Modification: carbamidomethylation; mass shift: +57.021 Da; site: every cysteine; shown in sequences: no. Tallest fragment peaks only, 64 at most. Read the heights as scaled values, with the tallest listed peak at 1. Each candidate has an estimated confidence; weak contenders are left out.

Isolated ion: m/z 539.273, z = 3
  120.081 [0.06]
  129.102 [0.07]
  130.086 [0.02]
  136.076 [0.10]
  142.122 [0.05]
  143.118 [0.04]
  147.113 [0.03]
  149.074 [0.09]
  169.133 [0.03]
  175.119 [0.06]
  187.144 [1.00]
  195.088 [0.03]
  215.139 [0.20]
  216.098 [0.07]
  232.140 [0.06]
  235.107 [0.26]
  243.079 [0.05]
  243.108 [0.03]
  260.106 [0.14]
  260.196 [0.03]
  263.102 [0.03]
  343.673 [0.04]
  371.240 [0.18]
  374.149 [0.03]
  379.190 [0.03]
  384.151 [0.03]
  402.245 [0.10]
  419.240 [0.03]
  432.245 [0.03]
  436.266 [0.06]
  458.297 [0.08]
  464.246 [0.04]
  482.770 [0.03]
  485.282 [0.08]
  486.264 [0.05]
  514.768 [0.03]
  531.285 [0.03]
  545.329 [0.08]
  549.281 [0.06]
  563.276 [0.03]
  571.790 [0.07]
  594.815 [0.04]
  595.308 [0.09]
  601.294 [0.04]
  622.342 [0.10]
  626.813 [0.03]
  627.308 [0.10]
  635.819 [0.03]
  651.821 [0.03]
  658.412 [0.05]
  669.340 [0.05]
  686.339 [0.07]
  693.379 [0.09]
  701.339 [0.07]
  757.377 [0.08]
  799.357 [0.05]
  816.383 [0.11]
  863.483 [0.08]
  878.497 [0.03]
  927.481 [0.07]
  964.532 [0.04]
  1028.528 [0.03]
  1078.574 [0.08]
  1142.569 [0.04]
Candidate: TIMQNTGLAHM(ox)GIGR (firm, 99%)
Formula: C66H114N22O21S2
Intensity explained: 62%
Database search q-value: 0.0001
From protein: Cell division protein FtsZ (ftsZ, A3DCK4)
Residues: 228-242
Species: Acetivibrio thermocellus
Order taken from the database: T1-I2, G7-L8, G12-I13
Annotation: 175.119 = y1, 187.144 = a2, 215.139 = b2, 216.098 = int. NT, 232.140 = y2, 243.108 = int. QN, 260.106 = int. MQ, 343.673 = y6++, 374.149 = int. MQN, 379.190 = y7++, 402.245 = y4, 432.245 = y9-CH4SO++, 464.246 = y9++, 482.770 = y10-CH4SO++, 485.282 = y5-CH4SO, 514.768 = y10++, 549.281 = y5, 563.276 = y11-NH3++, 571.790 = y11++, 622.342 = y6-CH4SO, 626.813 = y12-H2O++, 627.308 = y12-NH3++, 635.819 = y12++, 669.340 = y13-CH4SO++, 686.339 = y6, 693.379 = y7-CH4SO, 701.339 = y13++, 757.377 = y7, 863.483 = y9-CH4SO, 927.481 = y9, 964.532 = y10-CH4SO, 1028.528 = y10, 1078.574 = y11-CH4SO, 1142.569 = y11

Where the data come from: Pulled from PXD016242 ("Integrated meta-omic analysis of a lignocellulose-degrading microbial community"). The sample: organism: SEM1b microbial consortium (Ruminiclostridium thermocellum, Coprothermobacter proteolyticus, Methanothermobacter thermautotrophicus and others); material: cells from culture; medium: spruce cellulose medium; time: 13 h. The protein sample was treated with trypsin for digestion. Setup: Q Exactive, HCD.